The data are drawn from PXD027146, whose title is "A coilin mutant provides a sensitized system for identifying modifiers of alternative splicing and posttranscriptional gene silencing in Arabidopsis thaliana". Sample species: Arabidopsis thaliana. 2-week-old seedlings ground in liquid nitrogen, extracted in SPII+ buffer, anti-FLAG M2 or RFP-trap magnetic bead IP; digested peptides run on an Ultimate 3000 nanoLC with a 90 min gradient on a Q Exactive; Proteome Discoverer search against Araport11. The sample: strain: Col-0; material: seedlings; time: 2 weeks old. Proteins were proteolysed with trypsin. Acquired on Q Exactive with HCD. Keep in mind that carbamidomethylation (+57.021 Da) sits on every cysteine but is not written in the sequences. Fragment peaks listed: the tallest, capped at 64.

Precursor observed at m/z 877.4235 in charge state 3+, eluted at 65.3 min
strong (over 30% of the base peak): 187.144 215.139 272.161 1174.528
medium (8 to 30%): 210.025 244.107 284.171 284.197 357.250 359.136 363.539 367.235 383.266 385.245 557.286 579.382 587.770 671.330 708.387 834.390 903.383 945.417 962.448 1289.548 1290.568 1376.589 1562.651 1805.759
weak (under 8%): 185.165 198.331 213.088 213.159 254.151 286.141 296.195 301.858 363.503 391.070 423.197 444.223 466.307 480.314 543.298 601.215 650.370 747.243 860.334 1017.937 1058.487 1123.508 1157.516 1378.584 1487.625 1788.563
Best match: TIGLIVLDGWGESDPDQYNCIHK (confidence 99%)
PTMs: only the fixed ones; Precursor mass error: +0.2 ppm; Share of listed intensity explained: 81%; Neutral mass: 2629.249 Da; Stretches of unproven order: T1-I2, I5-D8, G9-W10, G11-E12, P15-D16, C20-I21, H22-K23
Ions assigned:
ion	m/z
a2	187.144
y9	1174.528
b3	272.161
b2	215.139
y13	1562.651
y5	671.330
IGL internal	284.197
y11	1376.589
y7	962.448
b4	385.245
y6	834.390
a4	357.250
y2	284.171
y15^2	903.383
b4-H2O	367.235
y9^2	587.770
y10	1289.548
y7-NH3	945.417
GLIV internal	383.266
b6-H2O	579.382
y15	1805.759
y4	557.286
GW internal	244.107
DGW internal	359.136
y19^2	1123.508
y9-NH3	1157.516
y12-H2O	1487.625
b5-H2O	480.314
DP internal	213.088
IV internal	213.159
b3-H2O	254.151
LDG internal	286.141
IV-CO internal	185.165